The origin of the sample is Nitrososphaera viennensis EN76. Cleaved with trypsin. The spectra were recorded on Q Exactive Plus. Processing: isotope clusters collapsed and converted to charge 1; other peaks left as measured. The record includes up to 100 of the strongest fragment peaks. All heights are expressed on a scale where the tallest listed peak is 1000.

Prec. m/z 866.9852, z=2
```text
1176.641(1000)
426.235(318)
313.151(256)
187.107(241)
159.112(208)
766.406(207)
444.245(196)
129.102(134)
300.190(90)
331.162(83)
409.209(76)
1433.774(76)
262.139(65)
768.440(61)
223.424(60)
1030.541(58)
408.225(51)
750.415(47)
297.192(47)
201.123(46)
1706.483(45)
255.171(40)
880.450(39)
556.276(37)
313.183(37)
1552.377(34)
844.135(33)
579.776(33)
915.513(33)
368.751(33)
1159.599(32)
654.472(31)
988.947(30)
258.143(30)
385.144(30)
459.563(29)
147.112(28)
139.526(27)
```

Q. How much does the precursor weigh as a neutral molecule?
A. M = (m/z − 1.00728) × 2 = 1731.956 Da.

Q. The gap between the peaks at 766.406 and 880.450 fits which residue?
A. The gap comes to 114.044. The residue that fits is asparagine (N), residue mass 114.043.

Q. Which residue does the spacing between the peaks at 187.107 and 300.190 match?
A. The peaks are 113.083 apart, matching leucine or isoleucine (L/I) with residue mass 113.084.

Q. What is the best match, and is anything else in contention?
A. SVISGIPAKNPLFFDK [high]

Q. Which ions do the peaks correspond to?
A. 129.102 y1-H2O, 147.112 y1, 159.112 a2, 187.107 b2, 201.123 int IS, 258.143 int ISG, 262.139 y2, 297.192 int PAK, 300.190 b3, 408.225 int LFF, 409.209 y3, 426.235 b5-H2O, 444.245 b5, 556.276 y4, 766.406 y6, 880.450 y7, 1176.641 y10, 1433.774 y13

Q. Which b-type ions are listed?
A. b2, b3 and b5.

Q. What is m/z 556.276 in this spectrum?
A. The peak at m/z 556.276 belongs to y4, i.e. the last 4 residues (FFDK), charge 1+.

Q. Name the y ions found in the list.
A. y1, y2, y3, y4, y6, y7, y10 and y13.